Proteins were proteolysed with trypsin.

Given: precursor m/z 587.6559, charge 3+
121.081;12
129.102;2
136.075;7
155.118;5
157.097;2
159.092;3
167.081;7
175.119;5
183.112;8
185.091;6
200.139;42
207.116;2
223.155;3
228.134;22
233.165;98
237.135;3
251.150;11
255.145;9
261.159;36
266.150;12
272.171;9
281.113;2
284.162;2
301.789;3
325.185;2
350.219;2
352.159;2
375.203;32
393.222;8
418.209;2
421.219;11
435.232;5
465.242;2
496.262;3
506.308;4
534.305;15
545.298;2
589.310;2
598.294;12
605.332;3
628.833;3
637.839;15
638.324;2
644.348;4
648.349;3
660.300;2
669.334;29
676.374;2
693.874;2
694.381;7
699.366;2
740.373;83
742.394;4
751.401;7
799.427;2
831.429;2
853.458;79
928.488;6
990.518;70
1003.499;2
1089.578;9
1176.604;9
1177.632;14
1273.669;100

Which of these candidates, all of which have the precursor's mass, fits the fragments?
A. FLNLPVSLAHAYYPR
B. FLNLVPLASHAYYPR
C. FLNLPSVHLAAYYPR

C. Ion matches (b and y): 11 for A, 9 for B and 15 for C.

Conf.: 0.99
Ion assignments: imm Y at 136.075, int(PS-CO) at 157.097, int(PS-H2O) at 167.081, y1 at 175.119, int(PS) at 185.091, int(LN-CO) at 200.139, int(HL-CO) at 223.155, int(LN) at 228.134, a2 at 233.165, int(VH) at 237.135, int(HL) at 251.150, y2-NH3 at 255.145, b2 at 261.159, int(PSV-H2O) at 266.150, y2 at 272.171, int(PSV) at 284.162, int(NLP) at 325.185, int(VHL) at 350.219, b3 at 375.203, int(HLAA) at 393.222, y3-NH3 at 418.209, int(PSVH) at 421.219, y3 at 435.232, int(PSVHL) at 534.305, y9++ at 545.298, y4 at 598.294, y11-NH3++ at 628.833, y5 at 669.334, y12++ at 693.874, y6 at 740.373, y13-NH3++ at 742.394, y7 at 853.458, y8 at 990.518, y9 at 1089.578, y10 at 1176.604, y11 at 1273.669